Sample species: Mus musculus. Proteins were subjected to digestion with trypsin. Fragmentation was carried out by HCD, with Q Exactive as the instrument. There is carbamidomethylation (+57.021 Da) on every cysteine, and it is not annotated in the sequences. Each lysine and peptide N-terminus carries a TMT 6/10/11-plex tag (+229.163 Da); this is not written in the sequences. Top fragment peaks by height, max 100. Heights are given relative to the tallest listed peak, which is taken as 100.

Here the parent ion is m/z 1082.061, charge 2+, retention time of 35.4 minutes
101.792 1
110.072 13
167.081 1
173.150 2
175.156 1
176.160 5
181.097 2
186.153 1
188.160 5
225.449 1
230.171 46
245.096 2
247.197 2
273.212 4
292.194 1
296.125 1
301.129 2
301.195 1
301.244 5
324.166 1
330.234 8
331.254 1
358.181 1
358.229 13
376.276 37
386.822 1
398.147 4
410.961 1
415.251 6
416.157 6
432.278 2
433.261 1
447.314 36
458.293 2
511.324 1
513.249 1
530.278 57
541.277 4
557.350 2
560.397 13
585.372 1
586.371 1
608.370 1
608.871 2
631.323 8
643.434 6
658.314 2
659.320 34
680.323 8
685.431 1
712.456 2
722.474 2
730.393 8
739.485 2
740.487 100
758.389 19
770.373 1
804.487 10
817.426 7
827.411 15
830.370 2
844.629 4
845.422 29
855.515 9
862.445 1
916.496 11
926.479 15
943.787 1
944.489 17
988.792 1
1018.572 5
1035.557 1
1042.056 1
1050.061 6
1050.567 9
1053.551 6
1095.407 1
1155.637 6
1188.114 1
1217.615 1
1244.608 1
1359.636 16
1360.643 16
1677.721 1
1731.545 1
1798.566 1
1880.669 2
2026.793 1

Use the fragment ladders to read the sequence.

The precursor at m/z 1082.061 with charge 2+ has a neutral mass of 2162.107 Da.

The y series goes from the C-terminus, and its starting value is water plus a proton (19.018):
y1 376.276: +357.258 = K(+229.16)
y2 447.314: +71.038 = A
y3 560.397: +113.083 = L/I
y5 804.487: +244.090 = a gap that may be M(+15.99) + P (this step gives no order)
Difference between MH+ and the last y ion: 1358.63 = an open gap

The b-ion series, read from the N-terminus, with a start of 1.007 (one proton):
b1 358.229: +357.222 = Q with the terminal +229.16
b2 415.251: +57.022 = G
b3 530.278: +115.027 = D
b4 659.320: +129.042 = E
b5 758.389: +99.069 = V
b6 845.422: +87.033 = S
b7 944.489: +99.067 = V
b9 1244.608: +300.119 = a gap that may be H + Y, or N + W (this step gives no order)
b10 1359.636: +115.028 = D

These steps get as far as QGDEVSV[300.119 Da]D[244.090 Da]LAK, leaving the gaps open. Leu and Ile weigh the same, so both are written L.

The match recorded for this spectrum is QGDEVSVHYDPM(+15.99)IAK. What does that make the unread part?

The gap of 300.119 is HY, calculated 300.122.
The gap of 244.090 is PM(+15.99), calculated 244.088.
Peptide mass: 2162.108 Da (calculated).

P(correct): 99%
Peak assignments:
m/z 110.072: imm(H)
m/z 230.171: cleaved tag
m/z 245.096: int. PM(+15.99)
m/z 301.129: int. HY
m/z 324.166: int. SVH
m/z 330.234: a1
m/z 358.181: int. PM(+15.99)I
m/z 358.229: b1
m/z 376.276: y1
m/z 415.251: b2
m/z 416.157: int. HYD
m/z 447.314: y2
m/z 513.249: b3-NH3
m/z 530.278: b3
m/z 541.277: b8++
m/z 560.397: y3
m/z 631.323: a4
m/z 643.434: y4-CH4SO
m/z 659.320: b4
m/z 680.323: b10++
m/z 730.393: a5
m/z 740.487: y5-CH4SO
m/z 758.389: b5
m/z 804.487: y5
m/z 817.426: y12++
m/z 827.411: b6-H2O
m/z 845.422: b6
m/z 855.515: y6-CH4SO
m/z 916.496: a7
m/z 926.479: b7-H2O
m/z 944.489: b7
m/z 1018.572: y7-CH4SO
m/z 1050.061: parent-CH4SO++
m/z 1050.567: parent-CH4SO++ isotope
m/z 1155.637: y8-CH4SO
m/z 1244.608: b9
m/z 1359.636: b10
m/z 1360.643: b10 isotope